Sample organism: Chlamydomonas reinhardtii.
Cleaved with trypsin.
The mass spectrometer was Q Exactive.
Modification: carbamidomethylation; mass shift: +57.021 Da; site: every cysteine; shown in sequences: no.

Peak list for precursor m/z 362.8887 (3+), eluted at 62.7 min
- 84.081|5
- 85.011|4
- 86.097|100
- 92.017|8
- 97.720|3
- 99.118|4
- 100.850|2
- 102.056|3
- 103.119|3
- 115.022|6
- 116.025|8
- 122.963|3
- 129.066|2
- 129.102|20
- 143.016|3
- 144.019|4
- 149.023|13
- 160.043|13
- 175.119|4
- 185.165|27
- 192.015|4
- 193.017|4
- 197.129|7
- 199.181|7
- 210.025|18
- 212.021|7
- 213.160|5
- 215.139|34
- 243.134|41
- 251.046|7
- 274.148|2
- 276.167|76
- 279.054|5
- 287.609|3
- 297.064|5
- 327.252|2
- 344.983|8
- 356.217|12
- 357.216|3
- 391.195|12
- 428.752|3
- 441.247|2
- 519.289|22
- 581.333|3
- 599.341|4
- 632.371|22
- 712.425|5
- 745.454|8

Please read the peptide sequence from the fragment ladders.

A precursor at m/z 362.8887 with charge 3+ means a neutral mass of 1085.644 Da.

The y series goes from the C-terminus, and its starting value is water plus a proton (19.018):
y1 175.119: +156.101 = R
y2 276.167: +101.048 = T
y3 391.195: +115.028 = D
y4 519.289: +128.094 = K
y5 632.371: +113.082 = L/I
y6 745.454: +113.083 = L/I
Taking the last y ion from MH+ leaves 341.20 = an open gap

So far the sequence reads [341.20 Da]LLKDTR, with masses in place of the unread parts. Each L may be isoleucine.

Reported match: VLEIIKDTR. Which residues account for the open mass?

341.20 Da is VLE, whose residues add up to 341.195.
Peptide mass: 1085.644 Da (calculated).

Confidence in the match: confident, 99%
Ions assigned:
ion	m/z
imm K-NH3	84.081
imm L/I	86.097
imm E	102.056
y1	175.119
a2	185.165
b2	213.160
internal-LE-CO	215.139
internal-LE	243.134
y2	276.167
internal-LEI	356.217
p-NH3³⁺	357.216
y3	391.195
y7-H2O²⁺	428.752
y4	519.289
y5	632.371
y6	745.454